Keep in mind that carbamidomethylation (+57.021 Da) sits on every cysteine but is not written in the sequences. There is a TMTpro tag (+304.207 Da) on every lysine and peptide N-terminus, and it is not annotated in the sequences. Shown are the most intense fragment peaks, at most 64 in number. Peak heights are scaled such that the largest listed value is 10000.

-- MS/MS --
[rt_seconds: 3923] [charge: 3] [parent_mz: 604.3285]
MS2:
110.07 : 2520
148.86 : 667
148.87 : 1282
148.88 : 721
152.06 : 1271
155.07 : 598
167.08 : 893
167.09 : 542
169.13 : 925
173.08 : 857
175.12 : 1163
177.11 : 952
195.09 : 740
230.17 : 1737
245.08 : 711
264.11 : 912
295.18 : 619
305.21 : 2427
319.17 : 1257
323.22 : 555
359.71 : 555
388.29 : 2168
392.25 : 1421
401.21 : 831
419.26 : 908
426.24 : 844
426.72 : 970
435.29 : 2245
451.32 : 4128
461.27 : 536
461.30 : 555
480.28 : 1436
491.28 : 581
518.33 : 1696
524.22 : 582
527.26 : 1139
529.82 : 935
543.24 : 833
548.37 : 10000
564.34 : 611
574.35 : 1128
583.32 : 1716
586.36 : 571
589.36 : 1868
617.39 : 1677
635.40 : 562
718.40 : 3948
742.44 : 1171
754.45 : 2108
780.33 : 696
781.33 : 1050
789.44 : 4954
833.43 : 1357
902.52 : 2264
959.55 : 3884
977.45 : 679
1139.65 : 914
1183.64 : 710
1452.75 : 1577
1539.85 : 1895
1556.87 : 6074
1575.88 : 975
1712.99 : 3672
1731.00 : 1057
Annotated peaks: 451.32 = y1 +K, 548.37 = y2 +P, 426.72 = y4^2 +HS[Phospho], 419.26 = b1 +N, 518.33 = b2 +V, 589.36 = b3 +A, 718.40 = b4 +E, 789.44 = b5 +A, 902.52 = b6 +L, 959.55 = b7 +G, 617.39 = y3-H3PO4, 754.45 = y4-H3PO4, 583.32 = b9-H3PO4^2, 167.09 = GH-CO internal, 195.09 = GH internal, 110.07 = imm H, 305.21 = whole tag
ID: NVAEALGHS[Phospho]PK
Est. probability: 99%
PTMs: phosphorylation on S9
Chemical formula: C64[13C]14H130N17[15N]4O25P
Calculated mass: 1809.9635 Da
Intensity explained: 46%
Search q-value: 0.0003
Species: Mus musculus
Neutral mass: 1809.964 Da
Order not fixed by the main ion series: H8-S9

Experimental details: Sample origin: Mus musculus. Experimental condition: material: chondrocytes; extract: phosphopeptide enriched (Fe-NTA); fraction: 12. Proteolysis was carried out with trypsin. Measured on Orbitrap Fusion Lumos.